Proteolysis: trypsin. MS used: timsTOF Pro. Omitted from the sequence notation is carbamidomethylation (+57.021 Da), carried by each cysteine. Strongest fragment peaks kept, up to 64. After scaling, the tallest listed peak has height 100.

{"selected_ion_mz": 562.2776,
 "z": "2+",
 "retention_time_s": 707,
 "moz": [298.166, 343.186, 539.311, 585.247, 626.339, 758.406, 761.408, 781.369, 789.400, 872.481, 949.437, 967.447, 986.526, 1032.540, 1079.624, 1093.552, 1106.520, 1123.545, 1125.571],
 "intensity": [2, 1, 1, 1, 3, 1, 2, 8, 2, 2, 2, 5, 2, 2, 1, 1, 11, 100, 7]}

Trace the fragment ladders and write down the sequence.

From precursor m/z 562.2776 and charge 2+, the neutral mass comes to 1122.541 Da.

y series, C-terminal residue first, counted from water plus a proton (19.018):
y(n) 585.247: +566.229 = a gap, not read here
y(n) 781.369: +196.122 = perhaps P + V (order unknown)
y(n) 967.447: +186.078 = W
Mass difference, last y ion to MH+: 156.10 = R

b ions read from the N-terminal end; the starting point is a proton (1.007):
b2 343.186: +342.179 = perhaps R + W (order unknown)
b4 539.311: +196.125 = perhaps P + V (order unknown)
b5 626.339: +87.028 = S
b6 789.400: +163.061 = Y
b7 949.437: +160.037 = C(+57.02)
Subtract the last b ion from the whole peptide (MH+, less water): 156.10 = R

Combined: RW[196.125 Da]SYCR. These steps give only the mass of each gap.

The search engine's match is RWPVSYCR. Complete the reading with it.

196.125: PV, 196.121 by calculation
Whole peptide: calculated 1122.539 Da, measured 1122.541.

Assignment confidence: very high
Peak labels: 1123.55: prec+ | 781.37: y6+ | 967.45: y7+ | 626.34: b5+ | 789.40: b6+ | 949.44: b7+ | 761.41: a6+ | 539.31: b4+ | 585.25: y4+ | 343.19: b2+